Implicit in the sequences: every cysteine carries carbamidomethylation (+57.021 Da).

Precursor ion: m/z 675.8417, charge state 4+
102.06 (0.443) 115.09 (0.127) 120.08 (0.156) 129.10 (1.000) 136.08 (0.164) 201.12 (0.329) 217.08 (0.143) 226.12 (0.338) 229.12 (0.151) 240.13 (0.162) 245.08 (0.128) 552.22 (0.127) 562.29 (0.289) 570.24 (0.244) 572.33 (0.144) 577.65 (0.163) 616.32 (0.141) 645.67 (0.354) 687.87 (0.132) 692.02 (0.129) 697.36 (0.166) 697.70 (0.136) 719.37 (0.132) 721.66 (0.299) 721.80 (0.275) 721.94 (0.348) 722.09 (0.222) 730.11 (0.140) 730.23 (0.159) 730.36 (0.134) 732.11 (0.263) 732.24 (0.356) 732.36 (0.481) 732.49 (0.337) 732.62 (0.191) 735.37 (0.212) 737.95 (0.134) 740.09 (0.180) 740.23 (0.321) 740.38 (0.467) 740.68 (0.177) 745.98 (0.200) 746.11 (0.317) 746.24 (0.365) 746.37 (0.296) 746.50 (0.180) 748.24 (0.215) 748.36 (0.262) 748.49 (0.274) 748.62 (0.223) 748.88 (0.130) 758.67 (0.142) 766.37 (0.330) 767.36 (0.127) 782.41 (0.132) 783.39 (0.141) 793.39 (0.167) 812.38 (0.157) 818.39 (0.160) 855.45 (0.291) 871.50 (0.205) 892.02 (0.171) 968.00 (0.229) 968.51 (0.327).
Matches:
1. EHAMTPVPQFTSPDYKPSNKLQGK, 0.60
Precursor neutral mass: 2699.338 Da
Ions assigned:
102.06 (0.443)[a1] 115.09 (0.127)[unassigned] 120.08 (0.156)[imm. F] 129.10 (1.000)[y1-H2O] 136.08 (0.164)[imm. Y] 201.12 (0.329)[unassigned] 217.08 (0.143)[unassigned] 226.12 (0.338)[unassigned] 229.12 (0.151)[unassigned] 240.13 (0.162)[unassigned] 245.08 (0.128)[unassigned] 552.22 (0.127)[b5-H2O] 562.29 (0.289)[unassigned] 570.24 (0.244)[b5] 572.33 (0.144)[unassigned] 577.65 (0.163)[unassigned] 616.32 (0.141)[unassigned] 645.67 (0.354)[y17^3] 687.87 (0.132)[y12^2] 692.02 (0.129)[unassigned] 697.36 (0.166)[unassigned] 697.70 (0.136)[unassigned] 719.37 (0.132)[unassigned] 721.66 (0.299)[unassigned] 721.80 (0.275)[unassigned] 721.94 (0.348)[unassigned] 722.09 (0.222)[unassigned] 730.11 (0.140)[unassigned] 730.23 (0.159)[unassigned] 730.36 (0.134)[unassigned] 732.11 (0.263)[unassigned] 732.24 (0.356)[unassigned] 732.36 (0.481)[unassigned] 732.49 (0.337)[unassigned] 732.62 (0.191)[unassigned] 735.37 (0.212)[unassigned] 737.95 (0.134)[unassigned] 740.09 (0.180)[unassigned] 740.23 (0.321)[unassigned] 740.38 (0.467)[unassigned] 740.68 (0.177)[unassigned] 745.98 (0.200)[unassigned] 746.11 (0.317)[unassigned] 746.24 (0.365)[unassigned] 746.37 (0.296)[unassigned] 746.50 (0.180)[unassigned] 748.24 (0.215)[unassigned] 748.36 (0.262)[unassigned] 748.49 (0.274)[unassigned] 748.62 (0.223)[unassigned] 748.88 (0.130)[unassigned] 758.67 (0.142)[unassigned] 766.37 (0.330)[unassigned] 767.36 (0.127)[unassigned] 782.41 (0.132)[unassigned] 783.39 (0.141)[unassigned] 793.39 (0.167)[unassigned] 812.38 (0.157)[unassigned] 818.39 (0.160)[unassigned] 855.45 (0.291)[y15^2] 871.50 (0.205)[y8] 892.02 (0.171)[unassigned] 968.00 (0.229)[y17^2] 968.51 (0.327)[y17^2 M+1].

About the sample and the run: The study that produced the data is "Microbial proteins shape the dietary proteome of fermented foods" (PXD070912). Sample details: material: tempeh; extract: SDS lysate, S-Trap tryptic peptides. Digested with trypsin. The mass spectrometer used was Orbitrap Exploris 480, with HCD as the fragmentation method.